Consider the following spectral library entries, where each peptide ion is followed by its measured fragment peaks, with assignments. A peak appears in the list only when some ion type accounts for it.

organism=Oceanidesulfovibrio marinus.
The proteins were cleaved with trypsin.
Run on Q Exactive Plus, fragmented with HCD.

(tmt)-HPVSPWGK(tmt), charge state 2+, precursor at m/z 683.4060
(110.071 14) "imm H"
(230.170 80) "whole tag"
(339.233 24) "a1"
(367.228 100) "b1"
(376.275 15) "y1"
(433.296 10) "y2"
(500.294 3) "y7²⁺"
(563.349 6) "b3"
(650.380 6) "b4"
(716.428 23) "y4"
(803.462 14) "y5"
(902.530 3) "y6"
(999.582 69) "y7"
Assignment confidence: very high

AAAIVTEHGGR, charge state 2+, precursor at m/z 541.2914
(110.072 22) "imm H"
(112.087 10) "imm R-NH3"
(115.087 23) "a2"
(143.081 51) "b2"
(157.133 25) "int(AI-CO)"
(158.092 12) "y1-NH3"
(175.119 43) "y1"
(185.128 12) "int(AI)"
(195.088 18) "int(HG)"
(214.118 100) "b3"
(232.140 99) "y2"
(299.208 33) "a4"
(327.202 31) "b4"
(328.659 8) "y6²⁺"
(378.193 17) "y7²⁺"
(426.220 24) "y4"
(434.734 12) "y8²⁺"
(470.256 10) "y9²⁺"
(555.267 13) "y5"
(656.311 74) "y6"
(755.380 83) "y7"
(868.464 22) "y8"
(939.496 15) "y9"
Assignment confidence: very high

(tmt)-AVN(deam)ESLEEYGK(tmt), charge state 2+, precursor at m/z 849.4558
(136.075 11) "imm Y"
(230.170 100) "whole tag"
(273.212 15) "a1"
(301.207 31) "b1"
(372.280 9) "a2"
(376.275 44) "y1"
(400.275 21) "b2"
(433.297 31) "y2"
(515.302 60) "b3"
(596.359 30) "y3"
(644.346 16) "b4"
(725.404 18) "y4"
(731.375 8) "b5"
(840.448 20) "parent-H2O²⁺"
(844.455 9) "b6"
(854.446 13) "y5"
(967.530 6) "y6"
(973.502 11) "b7"
(1054.557 11) "y7"
(1102.546 18) "b8"
(1183.604 26) "y8"
(1265.606 5) "b9"
(1298.622 11) "y9"
(1397.690 8) "y10"
Assignment confidence: very high